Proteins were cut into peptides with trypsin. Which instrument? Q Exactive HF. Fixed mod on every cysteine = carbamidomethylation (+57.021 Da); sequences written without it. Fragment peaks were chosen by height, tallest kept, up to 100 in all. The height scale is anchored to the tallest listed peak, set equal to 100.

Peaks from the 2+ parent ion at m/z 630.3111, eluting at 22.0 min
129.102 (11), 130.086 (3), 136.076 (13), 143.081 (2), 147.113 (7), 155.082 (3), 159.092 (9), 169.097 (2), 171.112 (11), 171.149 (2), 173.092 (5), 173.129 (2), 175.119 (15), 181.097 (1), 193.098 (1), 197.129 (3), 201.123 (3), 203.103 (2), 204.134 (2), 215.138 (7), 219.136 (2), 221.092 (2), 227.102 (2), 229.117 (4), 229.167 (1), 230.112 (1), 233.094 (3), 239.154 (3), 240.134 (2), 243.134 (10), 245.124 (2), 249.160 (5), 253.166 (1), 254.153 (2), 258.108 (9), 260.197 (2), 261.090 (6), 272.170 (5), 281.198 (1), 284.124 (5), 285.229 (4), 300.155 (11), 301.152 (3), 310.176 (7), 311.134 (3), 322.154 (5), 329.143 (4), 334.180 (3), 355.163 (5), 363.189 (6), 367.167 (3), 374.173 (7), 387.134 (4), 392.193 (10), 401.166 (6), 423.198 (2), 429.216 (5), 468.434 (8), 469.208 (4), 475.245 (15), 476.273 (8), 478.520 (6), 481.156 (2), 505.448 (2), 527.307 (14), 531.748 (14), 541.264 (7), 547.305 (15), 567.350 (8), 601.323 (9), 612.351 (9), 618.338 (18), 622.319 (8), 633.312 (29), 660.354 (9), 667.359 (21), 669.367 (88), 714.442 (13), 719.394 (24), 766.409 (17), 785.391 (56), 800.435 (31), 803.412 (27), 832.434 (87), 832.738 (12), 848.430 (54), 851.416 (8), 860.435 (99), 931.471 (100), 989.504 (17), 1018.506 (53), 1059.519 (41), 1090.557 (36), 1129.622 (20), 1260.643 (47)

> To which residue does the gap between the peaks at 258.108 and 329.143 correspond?
Delta = 71.035; match: alanine (A) (residue mass 71.037).

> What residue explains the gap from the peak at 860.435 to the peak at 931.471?
That is a gap of 71.036, so it matches alanine (A) (residue mass 71.037).

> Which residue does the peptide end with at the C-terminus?
It is arginine (R).

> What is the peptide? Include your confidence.
  AEGAAGGLSAGWGR (secure, 99%)

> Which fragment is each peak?
159.092 (immonium W) | 173.092 (a2) | 175.119 (y1) | 230.112 (a3) | 258.108 (b3) | 301.152 (a4) | 311.134 (b4-H2O) | 329.143 (b4) | 475.245 (y4) | 633.312 (y6) | 785.391 (b10) | 803.412 (y8) | 860.435 (y9) | 931.471 (y10) | 1059.519 (y12)